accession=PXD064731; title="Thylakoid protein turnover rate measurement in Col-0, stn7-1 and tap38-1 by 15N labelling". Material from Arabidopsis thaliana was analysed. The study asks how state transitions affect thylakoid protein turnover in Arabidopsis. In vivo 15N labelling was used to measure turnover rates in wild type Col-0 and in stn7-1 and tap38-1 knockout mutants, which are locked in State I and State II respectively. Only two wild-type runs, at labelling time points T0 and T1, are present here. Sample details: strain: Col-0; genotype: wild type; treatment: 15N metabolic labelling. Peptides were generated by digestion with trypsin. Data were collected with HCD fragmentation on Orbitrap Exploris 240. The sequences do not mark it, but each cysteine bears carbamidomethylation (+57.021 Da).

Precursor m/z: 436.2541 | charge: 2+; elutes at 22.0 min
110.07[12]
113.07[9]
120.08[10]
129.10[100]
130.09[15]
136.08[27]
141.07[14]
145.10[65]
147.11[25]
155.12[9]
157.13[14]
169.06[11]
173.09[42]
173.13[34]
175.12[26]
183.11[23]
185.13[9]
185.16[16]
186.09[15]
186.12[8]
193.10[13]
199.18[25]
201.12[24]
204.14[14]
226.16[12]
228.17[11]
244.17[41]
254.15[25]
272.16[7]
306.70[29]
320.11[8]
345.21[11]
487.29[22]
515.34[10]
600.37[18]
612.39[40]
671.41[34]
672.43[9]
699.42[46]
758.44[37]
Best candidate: TASPNLLR
Probability: 99%
Formula: C37H66N12O12
Theoretical neutral mass: 870.4923 Da
Error: +1.5 ppm
Backbone bonds with an ion: 3 of 7
Peak labels: y1 at 175.12; y5 at 612.39; y5++ at 306.70; y6 at 699.42; b2 at 173.09; a2 at 145.10
Looks chimeric with: LSALAATPK [z=2] - y1 at 147.11; b2 at 201.12; y2 at 244.17; b3 at 272.16; y3 at 345.21; y5 at 487.29; y6 at 600.37; y7 at 671.41; y8 at 758.44